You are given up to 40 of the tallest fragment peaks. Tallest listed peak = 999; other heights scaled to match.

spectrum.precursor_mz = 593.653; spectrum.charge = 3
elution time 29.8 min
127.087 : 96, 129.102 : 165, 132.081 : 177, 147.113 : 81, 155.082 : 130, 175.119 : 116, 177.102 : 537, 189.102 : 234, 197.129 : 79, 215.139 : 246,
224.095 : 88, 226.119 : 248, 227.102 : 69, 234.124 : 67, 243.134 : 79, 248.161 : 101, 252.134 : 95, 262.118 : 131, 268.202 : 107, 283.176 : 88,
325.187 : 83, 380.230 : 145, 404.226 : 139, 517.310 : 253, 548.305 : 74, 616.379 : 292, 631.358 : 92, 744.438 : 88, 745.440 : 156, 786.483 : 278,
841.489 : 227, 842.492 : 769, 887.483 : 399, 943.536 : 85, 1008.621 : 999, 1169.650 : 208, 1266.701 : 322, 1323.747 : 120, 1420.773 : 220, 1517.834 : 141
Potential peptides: no peptide assigned

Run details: This one is from Mus musculus. Conditions of this sample: strain: C57BL/6; material: knee joint cartilage; health: osteoarthritis (anterior cruciate ligament transection). The peptides come from proteins digested with trypsin. These spectra were measured on Q Exactive HF.